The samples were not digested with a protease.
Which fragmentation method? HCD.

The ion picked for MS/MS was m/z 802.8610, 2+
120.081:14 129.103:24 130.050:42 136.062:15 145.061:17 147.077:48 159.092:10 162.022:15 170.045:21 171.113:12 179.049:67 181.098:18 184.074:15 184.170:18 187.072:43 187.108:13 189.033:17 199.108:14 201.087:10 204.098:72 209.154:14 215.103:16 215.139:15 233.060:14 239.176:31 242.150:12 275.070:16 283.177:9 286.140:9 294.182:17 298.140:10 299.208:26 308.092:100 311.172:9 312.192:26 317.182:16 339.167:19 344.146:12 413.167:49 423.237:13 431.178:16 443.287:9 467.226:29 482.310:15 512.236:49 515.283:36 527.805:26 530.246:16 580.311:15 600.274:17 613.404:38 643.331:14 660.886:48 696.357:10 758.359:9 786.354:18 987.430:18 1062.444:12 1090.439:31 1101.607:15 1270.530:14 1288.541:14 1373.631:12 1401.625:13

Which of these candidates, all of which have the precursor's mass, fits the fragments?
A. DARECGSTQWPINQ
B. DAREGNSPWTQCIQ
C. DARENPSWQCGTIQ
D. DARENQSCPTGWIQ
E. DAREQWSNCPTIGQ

Answer: E (DAREQWSNCPTIGQ). Ion types: b and y; matched: 2 for A, 2 for B, 2 for C, 2 for D and 11 for E.

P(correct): 99%
Peak annotations: {"130.050": "y1-NH3", "147.077": "y1", "159.092": "Imm-W", "187.072": "b2", "204.098": "y2", "294.182": "int(PTI-H2O)", "312.192": "int(PTI)", "317.182": "y3", "515.283": "y5", "600.274": "b5", "758.359": "a6", "786.354": "b6", "987.430": "b8", "1062.444": "a9", "1090.439": "b9", "1270.530": "b11-H2O", "1288.541": "b11", "1373.631": "a12", "1401.625": "b12"}